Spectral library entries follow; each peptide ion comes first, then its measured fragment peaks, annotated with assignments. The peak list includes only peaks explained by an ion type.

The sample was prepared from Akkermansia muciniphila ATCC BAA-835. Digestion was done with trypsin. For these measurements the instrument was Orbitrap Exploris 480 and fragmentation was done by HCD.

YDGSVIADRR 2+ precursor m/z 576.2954
112.0869   585 "imm. R-NH3"
136.0756   2405 "imm. Y"
175.1190   2630 "y1"
251.1026   602 "a2"
279.0980   868 "b2"
313.2094   701 "y2-H2O"
331.2201   3521 "y2"
336.1198   490 "b3"
405.1397   679 "b4-H2O"
423.1507   580 "b4"
428.2473   516 "y8-H2O(2+)"
437.2488   10000 "y8(2+)"
494.7632   670 "y9(2+)"
500.2589   971 "y4-NH3"
504.2063   503 "b5-H2O"
517.2843   486 "y4"
567.2874   1267 "precursor-H2O(2+)"
613.3427   1380 "y5-NH3"
630.3675   548 "y5"
712.4136   509 "y6-NH3"
821.3729   729 "b8"
856.4660   874 "y8-NH3"
971.4969   880 "y9-NH3"
977.4719   460 "b9"
Certainty: confident, 99%